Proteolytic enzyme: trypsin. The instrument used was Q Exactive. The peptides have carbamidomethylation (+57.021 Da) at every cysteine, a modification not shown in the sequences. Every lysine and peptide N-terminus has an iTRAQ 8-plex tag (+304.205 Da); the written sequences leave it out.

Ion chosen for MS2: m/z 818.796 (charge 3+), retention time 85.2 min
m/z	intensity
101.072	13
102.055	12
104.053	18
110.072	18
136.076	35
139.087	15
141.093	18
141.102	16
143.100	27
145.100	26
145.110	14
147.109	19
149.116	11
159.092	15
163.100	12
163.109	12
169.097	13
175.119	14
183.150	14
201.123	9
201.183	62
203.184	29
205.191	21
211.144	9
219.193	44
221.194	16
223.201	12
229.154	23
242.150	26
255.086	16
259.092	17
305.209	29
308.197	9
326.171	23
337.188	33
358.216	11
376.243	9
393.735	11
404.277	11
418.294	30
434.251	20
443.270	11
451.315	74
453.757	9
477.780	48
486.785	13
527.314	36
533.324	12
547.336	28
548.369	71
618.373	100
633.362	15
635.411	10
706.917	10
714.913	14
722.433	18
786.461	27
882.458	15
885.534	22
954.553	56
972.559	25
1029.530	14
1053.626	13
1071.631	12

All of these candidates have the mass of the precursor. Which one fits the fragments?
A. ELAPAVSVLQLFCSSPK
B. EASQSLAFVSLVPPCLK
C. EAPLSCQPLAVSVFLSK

A: ELAPAVSVLQLFCSSPK. Match counts for b and y ions: 12 for A, 2 for B and 2 for C.

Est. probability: 99%
Marked peaks:
618.373: b_3
451.315: y_1
548.369: y_2
954.553: b_7-H2O
305.209: intact tag
547.336: b_2
786.461: b_5
972.559: b_7
885.534: b_6
434.251: b_1
722.433: y_4
882.458: y_5
1029.530: y_6
101.072: imm Q
1053.626: b_8-H2O
1071.631: b_8
102.055: imm E